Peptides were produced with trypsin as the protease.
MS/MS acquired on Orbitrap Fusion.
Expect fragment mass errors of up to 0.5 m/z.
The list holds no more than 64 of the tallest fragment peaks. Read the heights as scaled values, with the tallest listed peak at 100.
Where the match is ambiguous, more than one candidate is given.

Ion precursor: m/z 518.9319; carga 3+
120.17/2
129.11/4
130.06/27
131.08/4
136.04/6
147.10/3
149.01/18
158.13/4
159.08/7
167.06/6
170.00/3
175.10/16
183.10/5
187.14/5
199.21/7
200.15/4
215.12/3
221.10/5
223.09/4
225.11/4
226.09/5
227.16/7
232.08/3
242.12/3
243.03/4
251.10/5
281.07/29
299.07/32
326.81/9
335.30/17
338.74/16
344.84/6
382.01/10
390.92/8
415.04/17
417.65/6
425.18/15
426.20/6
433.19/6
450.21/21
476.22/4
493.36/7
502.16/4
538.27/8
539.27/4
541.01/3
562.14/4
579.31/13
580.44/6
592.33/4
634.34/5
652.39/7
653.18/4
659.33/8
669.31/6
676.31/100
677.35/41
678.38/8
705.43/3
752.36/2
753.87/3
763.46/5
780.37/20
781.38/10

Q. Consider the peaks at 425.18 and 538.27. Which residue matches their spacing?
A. A residue mass of 113.08, that of leucine or isoleucine (L/I), matches the observed gap of 113.09.

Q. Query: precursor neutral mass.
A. M = (m/z − 1.00728) × 3 = 1553.774 Da.

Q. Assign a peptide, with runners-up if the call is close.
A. TWHLNQVPEFQR
Estimated confidence: confident

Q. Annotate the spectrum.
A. 175.10 y1 +R, 450.21 y3 +FQ, 579.31 y4 +E, 676.31 y5 +P, 338.74 y5++, 425.18 b3 +TWH, 538.27 b4 +L, 652.39 b5 +N, 326.81 b5++, 780.37 b6 +Q, 390.92 b6++, 433.19 y3-NH3, 659.33 y5-NH3, 159.08 W immonium, 426.20 b3 isotope, 580.44 y4 isotope, 677.35 y5 isotope, 781.38 b6 isotope

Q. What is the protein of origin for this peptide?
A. Hydrolase, alpha/beta fold family protein (MSMEG_1108, A0QRG4), residues 46 to 57 (not unique: other genes encoding it, 1).

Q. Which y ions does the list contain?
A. y1, y3, y4 and y5.